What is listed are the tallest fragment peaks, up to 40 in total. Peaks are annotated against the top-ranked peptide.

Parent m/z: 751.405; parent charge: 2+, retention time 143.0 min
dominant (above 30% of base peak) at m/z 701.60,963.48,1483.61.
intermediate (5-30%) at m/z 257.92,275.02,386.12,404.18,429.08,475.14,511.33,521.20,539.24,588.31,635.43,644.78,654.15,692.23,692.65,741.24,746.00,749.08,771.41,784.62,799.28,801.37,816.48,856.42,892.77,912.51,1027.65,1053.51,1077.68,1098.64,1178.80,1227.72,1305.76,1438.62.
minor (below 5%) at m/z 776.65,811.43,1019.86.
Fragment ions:
701.60: y6
963.48: y8
475.14: y4
801.37: b7
539.24: b5
1027.65: b9
1098.64: b10
588.31: y5
816.48: y7
404.18: y3
275.02: y2
386.12: y3-H2O
511.33: a5
799.28: y7-NH3
1305.76: y11
1227.72: b11
521.20: b5-H2O
Proposed peptide: VPQTLFDILAEQK - 99%
Chemical formula: C69H112N16O21
Calculated mass: 1500.8188 Da
Matched intensity: 48%
Bond coverage: 8 of 12
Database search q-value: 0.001
Order not shown by the fragments: V1-P2, Q3-L5, Q12-K13

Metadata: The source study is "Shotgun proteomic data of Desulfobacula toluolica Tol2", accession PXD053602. The sample was taken from Desulfobacula toluolica Tol2. Sample conditions: strain: Tol2; material: cells. Protein cleavage by trypsin. Spectrometer: Bruker Daltonics amaZon series. Fragment tolerance: 0.5 m/z.